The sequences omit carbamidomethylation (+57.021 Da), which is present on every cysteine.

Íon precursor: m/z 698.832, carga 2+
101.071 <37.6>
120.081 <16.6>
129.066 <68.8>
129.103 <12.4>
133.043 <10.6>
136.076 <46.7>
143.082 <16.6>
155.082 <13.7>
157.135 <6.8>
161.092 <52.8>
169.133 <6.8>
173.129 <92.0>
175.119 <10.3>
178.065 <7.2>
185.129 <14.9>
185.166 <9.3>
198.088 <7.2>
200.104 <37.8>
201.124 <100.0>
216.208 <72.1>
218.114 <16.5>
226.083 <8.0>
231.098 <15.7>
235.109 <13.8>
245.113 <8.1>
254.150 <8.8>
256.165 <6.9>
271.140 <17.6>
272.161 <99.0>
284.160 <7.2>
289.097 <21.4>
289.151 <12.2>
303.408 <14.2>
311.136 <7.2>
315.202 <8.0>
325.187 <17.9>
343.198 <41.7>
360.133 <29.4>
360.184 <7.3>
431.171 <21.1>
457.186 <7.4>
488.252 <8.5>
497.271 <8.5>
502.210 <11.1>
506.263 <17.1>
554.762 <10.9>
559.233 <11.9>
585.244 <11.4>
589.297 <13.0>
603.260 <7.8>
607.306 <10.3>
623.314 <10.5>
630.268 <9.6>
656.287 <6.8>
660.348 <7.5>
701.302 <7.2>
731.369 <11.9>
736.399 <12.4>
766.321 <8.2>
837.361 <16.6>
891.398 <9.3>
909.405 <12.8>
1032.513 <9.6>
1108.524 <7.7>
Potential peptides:
1. SLAAYTAACQAAGAA (99%)
Calculated mass: 1395.6453 Da
Cleavage: one end was not made by the enzyme
Residues the ladder does not order: S1-L2, A7-C9
Fragment annotation:
| m/z | ion |
|---|---|
| 101.071 | imm. Q |
| 129.066 | int AG |
| 133.043 | imm. C(cam) |
| 136.076 | imm. Y |
| 143.082 | y2-H2O |
| 157.135 | int LA-CO |
| 161.092 | y2 |
| 173.129 | a2 |
| 185.129 | int LA |
| 200.104 | y3-H2O |
| 201.124 | b2 |
| 218.114 | y3 |
| 235.109 | int AY |
| 254.150 | b3-H2O |
| 256.165 | int LAA |
| 271.140 | y4-H2O |
| 272.161 | b3 |
| 289.097 | int CQ |
| 289.151 | y4 |
| 315.202 | a4 |
| 325.187 | b4-H2O |
| 343.198 | b4 |
| 360.133 | int ACQ |
| 360.184 | y5 |
| 431.171 | int AACQ |
| 488.252 | y6 |
| 506.263 | b5 |
| 589.297 | b6-H2O |
| 607.306 | b6 |
| 731.369 | b8-H2O |
| 891.398 | y10 |
| 909.405 | b9 |
| 1108.524 | b11 |

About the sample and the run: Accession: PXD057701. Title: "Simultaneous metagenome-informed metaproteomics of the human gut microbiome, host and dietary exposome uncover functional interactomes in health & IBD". The study covers Homo sapiens and Mus musculus. Protease: trypsin. Fragmented using HCD.